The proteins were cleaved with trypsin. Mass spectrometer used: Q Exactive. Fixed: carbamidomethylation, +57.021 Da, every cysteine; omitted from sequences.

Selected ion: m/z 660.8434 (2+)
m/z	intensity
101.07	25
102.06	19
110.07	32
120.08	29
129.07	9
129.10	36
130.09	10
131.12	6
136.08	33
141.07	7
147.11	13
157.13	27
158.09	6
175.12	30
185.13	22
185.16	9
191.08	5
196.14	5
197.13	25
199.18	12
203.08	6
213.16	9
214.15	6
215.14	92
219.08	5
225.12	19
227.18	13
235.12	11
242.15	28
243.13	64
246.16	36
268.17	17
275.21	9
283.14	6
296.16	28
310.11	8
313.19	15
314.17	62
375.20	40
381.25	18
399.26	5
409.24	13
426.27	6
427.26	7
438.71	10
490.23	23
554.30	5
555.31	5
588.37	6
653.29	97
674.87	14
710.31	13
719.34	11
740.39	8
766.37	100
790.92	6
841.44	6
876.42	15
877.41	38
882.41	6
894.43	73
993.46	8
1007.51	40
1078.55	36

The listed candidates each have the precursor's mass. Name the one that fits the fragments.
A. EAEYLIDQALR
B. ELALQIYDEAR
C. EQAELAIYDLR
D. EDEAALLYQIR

Choose B, ELALQIYDEAR. For the b and y ions, the match counts are 1 for A, 13 for B, 1 for C and 1 for D.

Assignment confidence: 99%
Labelled peaks: [(101.07, "imm Q"), (102.06, "a1"), (136.08, "imm Y"), (157.13, "internal LA-CO"), (158.09, "y1-NH3"), (175.12, "y1"), (185.13, "internal LA"), (214.15, "internal LQ-CO"), (215.14, "a2"), (225.12, "b2-H2O"), (242.15, "internal LQ"), (243.13, "b2"), (246.16, "y2"), (296.16, "b3-H2O"), (313.19, "internal ALQ"), (314.17, "b3"), (375.20, "y3"), (399.26, "a4"), (409.24, "b4-H2O"), (426.27, "internal LALQ"), (427.26, "b4"), (438.71, "y7-H2O 2+"), (490.23, "y4"), (555.31, "b5"), (653.29, "y5"), (766.37, "y6"), (876.42, "y7-H2O"), (877.41, "y7-NH3"), (894.43, "y7"), (1007.51, "y8"), (1078.55, "y9")]